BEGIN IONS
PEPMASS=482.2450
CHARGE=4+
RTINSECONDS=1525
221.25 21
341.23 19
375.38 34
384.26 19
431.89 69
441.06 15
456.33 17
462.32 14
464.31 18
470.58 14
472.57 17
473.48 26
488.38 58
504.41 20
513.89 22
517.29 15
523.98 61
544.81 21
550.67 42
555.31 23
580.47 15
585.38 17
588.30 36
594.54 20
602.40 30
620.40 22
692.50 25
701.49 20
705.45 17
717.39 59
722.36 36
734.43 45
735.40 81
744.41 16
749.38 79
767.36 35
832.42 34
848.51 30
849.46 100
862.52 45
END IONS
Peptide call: SDQH[Carbamidomethyl]QNLAIIGHVDHGK (confidence 50%); SD[Carbamidomethyl]QHQNLAIIGHVDHGK (confidence 25%); [Carbamidomethyl]-SDQHQNLAIIGHVDHGK (confidence 10%)
The site of the modification is ambiguous.
Precursor neutral mass: 1924.951 Da
Ion assignments, assuming the first:
341.23,y3
384.26,b6^2
431.89,y8^2
441.06,b7^2
456.33,y4
488.38,y9^2
523.98,y10^2
555.31,y5
580.47,y11^2 or b10-18^2
692.50,y6 or y13-18^2
701.49,y13^2
749.38,y7
767.36,b6
862.52,y8 or y15^2

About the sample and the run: Sample details: run type: fraction series; organism: Candidatus Nanohaloarchaeum antarcticus with Halorubrum lacusprofundi (enrichment co-culture); material: cells (whole cell protein extract); extract: SDS-PAGE gel slice, in-gel trypsin digest; fraction: gel slice 52-95 kDa. The protease used was trypsin. The instrument used was Orbitrap Fusion Lumos. Low-resolution MS/MS; allow 0.5 m/z on fragment masses.